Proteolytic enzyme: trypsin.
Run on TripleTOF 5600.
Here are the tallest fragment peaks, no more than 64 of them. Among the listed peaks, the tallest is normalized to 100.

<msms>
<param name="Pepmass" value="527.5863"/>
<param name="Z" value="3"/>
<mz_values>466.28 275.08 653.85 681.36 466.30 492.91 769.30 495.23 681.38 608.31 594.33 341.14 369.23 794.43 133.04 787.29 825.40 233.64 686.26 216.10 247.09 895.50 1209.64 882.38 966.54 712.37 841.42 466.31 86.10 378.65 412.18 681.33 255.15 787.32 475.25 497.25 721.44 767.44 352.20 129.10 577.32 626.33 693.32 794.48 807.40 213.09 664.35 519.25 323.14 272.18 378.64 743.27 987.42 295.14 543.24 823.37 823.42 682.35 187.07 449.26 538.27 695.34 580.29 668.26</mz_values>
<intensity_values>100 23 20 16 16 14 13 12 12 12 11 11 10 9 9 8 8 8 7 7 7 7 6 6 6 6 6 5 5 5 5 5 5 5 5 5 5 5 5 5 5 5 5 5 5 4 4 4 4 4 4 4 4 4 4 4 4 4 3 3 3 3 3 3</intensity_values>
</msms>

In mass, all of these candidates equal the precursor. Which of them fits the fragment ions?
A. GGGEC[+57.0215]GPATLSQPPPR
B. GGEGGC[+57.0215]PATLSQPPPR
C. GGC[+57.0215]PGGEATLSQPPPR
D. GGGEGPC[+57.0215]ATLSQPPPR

Option C, GGC[+57.0215]PGGEATLSQPPPR. b and y ions that find a matching peak: 11 for A, 11 for B, 14 for C and 11 for D.

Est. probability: 99%
What each peak is:
466.28	y4
275.08	b3
653.85	y13(2+)
681.36	y6
769.30	b9-H2O
594.33	y5
341.14	PGGE internal
369.23	y3
787.29	b9
233.64	y4(2+)
686.26	b8
216.10	SQ internal
247.09	a3
895.50	y8
1209.64	y12
882.38	b10-H2O
966.54	y9
86.10	immonium L/I
255.15	y2-NH3
352.20	y3-NH3
577.32	y5-NH3
664.35	y6-NH3
272.18	y2
987.42	b11
187.07	GE internal
668.26	b8-H2O